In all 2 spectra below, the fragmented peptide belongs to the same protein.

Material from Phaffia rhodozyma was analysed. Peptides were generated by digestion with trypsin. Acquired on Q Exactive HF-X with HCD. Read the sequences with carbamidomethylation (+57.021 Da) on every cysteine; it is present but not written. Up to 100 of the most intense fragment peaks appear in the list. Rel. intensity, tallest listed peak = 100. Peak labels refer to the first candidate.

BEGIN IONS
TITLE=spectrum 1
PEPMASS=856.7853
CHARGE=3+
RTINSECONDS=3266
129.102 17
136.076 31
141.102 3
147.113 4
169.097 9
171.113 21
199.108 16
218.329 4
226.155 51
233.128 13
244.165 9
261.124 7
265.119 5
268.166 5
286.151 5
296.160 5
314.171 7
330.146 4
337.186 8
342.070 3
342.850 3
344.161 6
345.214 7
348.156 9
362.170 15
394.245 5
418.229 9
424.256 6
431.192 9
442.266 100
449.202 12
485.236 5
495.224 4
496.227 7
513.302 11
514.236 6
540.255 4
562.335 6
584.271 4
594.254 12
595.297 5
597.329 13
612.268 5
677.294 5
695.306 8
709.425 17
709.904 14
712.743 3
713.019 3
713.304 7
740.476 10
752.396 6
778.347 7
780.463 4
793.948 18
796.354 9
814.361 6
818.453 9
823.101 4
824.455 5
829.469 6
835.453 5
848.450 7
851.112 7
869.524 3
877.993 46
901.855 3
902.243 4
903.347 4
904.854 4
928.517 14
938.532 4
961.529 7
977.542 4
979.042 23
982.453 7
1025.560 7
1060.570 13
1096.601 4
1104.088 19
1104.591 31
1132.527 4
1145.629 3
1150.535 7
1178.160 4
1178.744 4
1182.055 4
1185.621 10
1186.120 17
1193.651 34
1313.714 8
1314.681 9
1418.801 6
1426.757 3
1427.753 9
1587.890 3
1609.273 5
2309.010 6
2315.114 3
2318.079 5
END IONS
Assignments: y1 +K = 147.113; y3 +PT = 345.214; y4 +P = 442.266; y5 +A = 513.302; y7 +PV = 709.425; y8 +A = 780.463; y10 +SA = 938.532; y11 +S = 1025.560; y12 +A = 1096.601; y13 +P = 1193.651; y13++ = 597.329; y15 +PK = 1418.801; y15++ = 709.904; y17++ +PA = 793.948; y18++ +A = 829.469; y19++ +P = 877.993; y20++ +T = 928.517; y21++ +T = 979.042; y22++ +Y = 1060.570; y23++ +S = 1104.088; y24++ +Y = 1185.621; y25+++ +P = 823.101; b2 +TP = 199.108; b3 +Y = 362.170; b4 +S = 449.202; b5 +Y = 612.268; b7 +TT = 814.361; b9 +PA = 982.453; b11 +PA = 1150.535; y1-H2O = 129.102; y4-H2O = 424.256; b3-H2O = 344.161; b4-H2O = 431.192; b5-H2O = 594.254; b6-H2O = 695.306; b7-H2O = 796.354; b11-H2O = 1132.527; a2 = 171.113; a5 = 584.271; precursor-NH3+++ = 851.112; internal-PA-CO = 141.102; internal-PA = 169.097; internal-PK = 226.155; internal-PY-CO = 233.128; internal-PY = 261.124; internal-YT = 265.119; internal-APV = 268.166; internal-PPT = 296.160; internal-PYS-H2O = 330.146; internal-PAPA = 337.186; internal-PYS = 348.156; internal-PAPK = 394.245; internal-PASSAA = 485.236; internal-PAPAPK = 562.335; immonium Y = 136.076; y23++ M+1 = 1104.591; y24++ M+1 = 1186.120
Peptide matches:
* TPYSYTTPAPAPKPASSAAPVAPPTK - 0.98

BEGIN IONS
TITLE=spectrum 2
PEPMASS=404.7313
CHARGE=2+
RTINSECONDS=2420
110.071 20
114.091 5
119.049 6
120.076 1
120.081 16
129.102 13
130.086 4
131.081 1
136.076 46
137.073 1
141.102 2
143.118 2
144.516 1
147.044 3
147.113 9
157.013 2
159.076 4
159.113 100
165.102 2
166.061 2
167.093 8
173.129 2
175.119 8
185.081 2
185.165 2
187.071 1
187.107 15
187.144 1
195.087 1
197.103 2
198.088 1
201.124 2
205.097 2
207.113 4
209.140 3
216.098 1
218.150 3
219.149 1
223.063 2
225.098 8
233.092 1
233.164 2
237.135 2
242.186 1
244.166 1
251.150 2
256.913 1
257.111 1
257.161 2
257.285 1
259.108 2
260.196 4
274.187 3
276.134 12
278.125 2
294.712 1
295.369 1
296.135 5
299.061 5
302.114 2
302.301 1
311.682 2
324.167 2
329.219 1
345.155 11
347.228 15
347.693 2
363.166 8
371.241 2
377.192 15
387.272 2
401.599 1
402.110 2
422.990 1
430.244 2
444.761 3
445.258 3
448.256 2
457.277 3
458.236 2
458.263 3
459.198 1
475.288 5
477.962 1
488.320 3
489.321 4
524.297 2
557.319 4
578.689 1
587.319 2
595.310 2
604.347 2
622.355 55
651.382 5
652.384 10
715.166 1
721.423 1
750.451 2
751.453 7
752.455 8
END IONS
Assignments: y1 +K = 147.113; y2 +I = 260.196; y3 +S = 347.228; y4 +Q = 475.288; y5 +F = 622.355; y5++ = 311.682; y6 +V = 721.423; b2 +SV = 187.107; y1-H2O = 129.102; y1-NH3 = 130.086; y2-H2O = 242.186; y3-H2O = 329.219; y4-H2O = 457.277; y4-NH3 = 458.263; y5-H2O = 604.347; a2 = 159.113; internal-SI-CO = 173.129; internal-QS-H2O = 198.088; internal-SI = 201.124; internal-QS = 216.098; internal-FQ = 276.134; internal-FQS-H2O = 345.155; internal-FQS = 363.166; immonium F = 120.081
Peptide matches:
* SVFQSIK - 0.99
Likely co-fragmented peptide: YASHVYTLVR/3 at m/z 403.55, with y1 = 175.119; y2 = 274.187; y3 = 387.272; b4 = 459.198; y4 = 488.320; y5 = 651.382; y6 = 750.451

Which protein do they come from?
Drebrins and related actin binding proteins (A0A0F7SLZ2).

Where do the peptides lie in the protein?
TPYSYTTPAPAPKPASSAAPVAPPTK (191-216), SVFQSIK (571-577).

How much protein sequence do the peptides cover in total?
33 out of 749 residues (4%).